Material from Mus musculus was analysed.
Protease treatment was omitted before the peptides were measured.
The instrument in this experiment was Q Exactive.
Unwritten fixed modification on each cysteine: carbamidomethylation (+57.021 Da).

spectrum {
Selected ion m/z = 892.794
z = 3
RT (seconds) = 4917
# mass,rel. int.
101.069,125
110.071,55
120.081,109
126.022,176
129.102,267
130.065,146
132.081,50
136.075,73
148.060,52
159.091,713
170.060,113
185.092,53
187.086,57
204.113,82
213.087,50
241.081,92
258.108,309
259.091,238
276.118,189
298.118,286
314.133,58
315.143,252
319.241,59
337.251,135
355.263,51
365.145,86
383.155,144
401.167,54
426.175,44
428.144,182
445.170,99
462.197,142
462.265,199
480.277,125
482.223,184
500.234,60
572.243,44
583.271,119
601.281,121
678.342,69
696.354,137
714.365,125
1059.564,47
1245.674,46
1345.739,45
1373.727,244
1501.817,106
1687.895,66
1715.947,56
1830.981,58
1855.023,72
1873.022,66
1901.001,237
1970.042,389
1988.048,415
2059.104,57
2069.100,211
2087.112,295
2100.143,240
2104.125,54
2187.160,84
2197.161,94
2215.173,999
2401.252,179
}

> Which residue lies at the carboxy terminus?
Glutamate, written E.

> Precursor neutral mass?
Applying (m/z − 1.00728) × 3 yields 2675.360 Da.

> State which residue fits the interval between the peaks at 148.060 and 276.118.
gap=128.058; residue=glutamine (Q); residue mass=128.059

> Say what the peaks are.
y1 +E at 148.06 | y2 +Q at 276.12 | y3 +W at 462.20 | b2 +DP at 213.09 | b3 +T at 314.13 | b4 +S at 401.17 | b5 +V at 500.23 | b6 +T at 601.28 | b7 +L at 714.37 | b17 at 1901.00 | b18 +S at 1988.05 | b19 +V at 2087.11 | b20 +Q at 2215.17 | b21 +W at 2401.25 | y2-H2O at 258.11 | y2-NH3 at 259.09 | y3-NH3 at 445.17 | y4-H2O at 572.24 | b4-H2O at 383.16 | b5-H2O at 482.22 | b6-H2O at 583.27 | b7-H2O at 696.35 | b18-H2O at 1970.04 | b19-H2O at 2069.10 | b20-H2O at 2197.16 | a2 at 185.09 | a17 at 1873.02 | int. QW at 315.14 | imm(F) at 120.08 | imm(W) at 159.09

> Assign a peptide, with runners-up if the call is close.
1. DPTSVTLKPMEIRTFLASVQWQE (confidence 99%)

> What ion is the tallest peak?
At m/z 2215.173: b20, corresponding to the first 20 residues (DPTSVTLKPMEIRTFLASVQ), charge 1+.

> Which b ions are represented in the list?
b2, b3, b4, b5, b6, b7, b17, b18, b19, b20 and b21.

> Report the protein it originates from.
Lysosomal alpha-mannosidase (Man2b1, O09159), residues 987 to 1009.